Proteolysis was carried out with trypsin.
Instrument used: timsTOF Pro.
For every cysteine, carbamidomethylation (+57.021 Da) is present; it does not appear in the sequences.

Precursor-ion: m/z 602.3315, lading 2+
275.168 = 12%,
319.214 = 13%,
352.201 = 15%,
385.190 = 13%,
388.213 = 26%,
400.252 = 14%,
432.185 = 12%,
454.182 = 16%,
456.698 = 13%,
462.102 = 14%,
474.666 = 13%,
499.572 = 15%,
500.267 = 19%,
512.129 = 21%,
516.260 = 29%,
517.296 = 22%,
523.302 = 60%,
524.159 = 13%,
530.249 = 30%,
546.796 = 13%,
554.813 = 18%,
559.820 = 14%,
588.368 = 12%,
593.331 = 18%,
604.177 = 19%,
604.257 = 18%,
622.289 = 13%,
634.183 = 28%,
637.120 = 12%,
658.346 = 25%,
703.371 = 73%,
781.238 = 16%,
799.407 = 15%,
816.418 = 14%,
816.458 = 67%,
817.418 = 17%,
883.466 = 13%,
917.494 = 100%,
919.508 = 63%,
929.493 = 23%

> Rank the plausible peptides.
SAKTLWEIQK
Estimated probability: 99%

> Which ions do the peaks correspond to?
{"y2": 275.168, "b4": 388.213, "y4-NH3": 500.267, "y4": 517.296, "y8²⁺": 523.302, "precursor-H2O²⁺": 593.331, "y5": 703.371, "b7-NH3": 799.407, "b7": 816.418, "y6": 816.458, "y7": 917.494, "b8": 929.493}

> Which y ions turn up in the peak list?
y2, y4, y5, y6, y7 and y8.

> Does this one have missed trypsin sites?
Count: 1. Location: after K3.

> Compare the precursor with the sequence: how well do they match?
theoretical_mz=602.3402; error=-14.5 ppm.

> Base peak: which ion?
For m/z 917.494, the assignment is y7: the last 7 residues (TLWEIQK), charge 1+.